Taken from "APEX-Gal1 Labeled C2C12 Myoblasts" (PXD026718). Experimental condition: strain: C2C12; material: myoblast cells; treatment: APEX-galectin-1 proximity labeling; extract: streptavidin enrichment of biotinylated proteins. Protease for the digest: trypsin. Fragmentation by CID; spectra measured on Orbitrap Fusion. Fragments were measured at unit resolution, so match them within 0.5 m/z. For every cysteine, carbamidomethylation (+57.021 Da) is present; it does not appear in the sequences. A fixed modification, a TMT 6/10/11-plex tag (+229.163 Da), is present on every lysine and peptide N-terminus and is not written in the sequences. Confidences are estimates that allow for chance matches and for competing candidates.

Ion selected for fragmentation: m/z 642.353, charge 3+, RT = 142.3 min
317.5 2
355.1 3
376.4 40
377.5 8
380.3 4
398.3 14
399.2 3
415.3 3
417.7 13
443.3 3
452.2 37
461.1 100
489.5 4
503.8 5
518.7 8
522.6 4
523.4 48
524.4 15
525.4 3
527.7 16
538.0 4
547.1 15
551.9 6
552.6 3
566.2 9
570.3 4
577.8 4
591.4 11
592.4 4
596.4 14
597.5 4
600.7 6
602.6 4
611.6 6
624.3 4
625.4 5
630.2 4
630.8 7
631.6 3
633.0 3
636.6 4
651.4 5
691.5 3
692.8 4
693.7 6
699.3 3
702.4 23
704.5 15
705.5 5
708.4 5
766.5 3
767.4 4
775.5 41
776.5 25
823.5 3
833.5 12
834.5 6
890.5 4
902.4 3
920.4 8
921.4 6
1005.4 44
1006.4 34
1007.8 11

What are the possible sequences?
FTILEGDPDGQFK, 0.99

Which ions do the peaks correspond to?
y1 (376.4), y2 (523.4), y3 (651.4), y4 (708.4), y5 (823.5), y6 (920.4), y6++ (461.1), y8++ (547.1), b3 (591.4), b4 (704.5), b5 (833.5), b6 (890.5), b7 (1005.4), y1 isotope (377.5), y2 isotope (524.4), b3 isotope (592.4), b4 isotope (705.5), b5 isotope (834.5), b7 isotope (1006.4)

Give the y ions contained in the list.
y1, y2, y3, y4, y5, y6 and y8.